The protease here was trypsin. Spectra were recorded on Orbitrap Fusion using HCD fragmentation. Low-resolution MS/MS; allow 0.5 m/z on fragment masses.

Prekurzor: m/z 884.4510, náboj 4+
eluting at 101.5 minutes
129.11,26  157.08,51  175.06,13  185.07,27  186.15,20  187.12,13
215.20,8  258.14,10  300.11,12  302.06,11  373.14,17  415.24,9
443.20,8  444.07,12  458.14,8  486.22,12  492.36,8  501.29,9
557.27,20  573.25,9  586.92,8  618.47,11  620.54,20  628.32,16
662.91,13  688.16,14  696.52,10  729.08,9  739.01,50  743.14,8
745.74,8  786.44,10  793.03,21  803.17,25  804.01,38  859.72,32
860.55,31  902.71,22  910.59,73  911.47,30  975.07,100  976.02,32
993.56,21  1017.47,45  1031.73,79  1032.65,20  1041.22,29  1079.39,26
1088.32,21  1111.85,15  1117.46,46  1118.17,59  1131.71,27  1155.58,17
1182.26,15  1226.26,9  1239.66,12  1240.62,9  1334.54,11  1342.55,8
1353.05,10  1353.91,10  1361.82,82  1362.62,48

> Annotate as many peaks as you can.
175.06: y1, 492.36: y4, 443.20: y7^2, 618.47: y10^2, 739.01: y13^2, 975.07: y17^2, 1031.73: y18^2, 688.16: y18^3, 1088.32: y19^2, 1131.71: y20^2, 1182.26: y21^2, 1239.66: y22^2, 1361.82: y24^2, 1017.47: y28^3, 1041.22: y29^3, 185.07: b2, 300.11: b3, 415.24: b4, 486.22: b5, 557.27: b6, 628.32: b7, 586.92: b12^2, 1342.55: b14-H2O, 458.14: a5, 157.08: a2 or y1-H2O, 910.59: y16^2 or b10, 1079.39: y30^3 or y19-H2O^2, 1155.58: b12-NH3 or y32^3

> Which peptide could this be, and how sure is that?
AIDDAAAGKPFDTSLLETLEGLAHRGYTEGFLR
Conf.: near certain

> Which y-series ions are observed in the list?
y1, y4, y7, y10, y13, y17, y18, y19, y20, y21, y22, y24, y28 and y29.

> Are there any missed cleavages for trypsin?
Cleavage did not occur after R25; the total is 1.